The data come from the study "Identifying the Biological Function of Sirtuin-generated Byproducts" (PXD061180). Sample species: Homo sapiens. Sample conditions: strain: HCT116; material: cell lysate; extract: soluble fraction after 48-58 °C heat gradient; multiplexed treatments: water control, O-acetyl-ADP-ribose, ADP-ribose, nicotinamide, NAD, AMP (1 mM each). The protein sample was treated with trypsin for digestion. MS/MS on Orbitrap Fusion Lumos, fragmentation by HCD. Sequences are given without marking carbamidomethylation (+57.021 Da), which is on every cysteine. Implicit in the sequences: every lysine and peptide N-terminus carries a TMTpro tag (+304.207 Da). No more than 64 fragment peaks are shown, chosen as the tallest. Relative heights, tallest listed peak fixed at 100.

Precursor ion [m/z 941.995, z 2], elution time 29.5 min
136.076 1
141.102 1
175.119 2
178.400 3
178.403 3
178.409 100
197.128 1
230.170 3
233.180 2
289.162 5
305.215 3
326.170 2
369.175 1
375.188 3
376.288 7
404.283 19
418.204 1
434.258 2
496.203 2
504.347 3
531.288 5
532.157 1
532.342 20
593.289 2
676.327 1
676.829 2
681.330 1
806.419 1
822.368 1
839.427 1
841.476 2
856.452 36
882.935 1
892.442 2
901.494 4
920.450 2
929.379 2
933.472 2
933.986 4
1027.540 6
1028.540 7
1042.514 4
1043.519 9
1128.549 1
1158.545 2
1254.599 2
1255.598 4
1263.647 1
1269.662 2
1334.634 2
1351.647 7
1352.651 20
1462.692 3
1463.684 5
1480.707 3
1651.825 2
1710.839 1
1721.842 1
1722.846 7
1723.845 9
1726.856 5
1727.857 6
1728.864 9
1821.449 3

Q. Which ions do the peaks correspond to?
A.
175.119 y1
289.162 y2
418.204 y3
531.288 y4
856.452 y7
1042.514 y9
1254.599 y11
1351.647 y12
676.327 y12²⁺
404.283 b1
532.342 b2
841.476 b5
1027.540 b7
839.427 y7-NH3
1462.692 y13-NH3
376.288 a1
504.347 a2
326.170 internal PVE
496.203 internal PPDAD
305.215 tag ion
1028.540 b7 M+1

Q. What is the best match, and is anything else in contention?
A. VQPPDADPVEIENR (high)

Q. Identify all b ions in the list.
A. b1, b2, b5 and b7.

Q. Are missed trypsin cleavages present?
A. Missed sites: 0.

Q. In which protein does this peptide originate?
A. DNA-directed RNA polymerase III subunit RPC6 (POLR3F, Q9H1D9), residues 8 to 21.

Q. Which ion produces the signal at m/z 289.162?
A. Ion y2 is the peak at m/z 289.162: the last 2 residues (NR), charge 1+.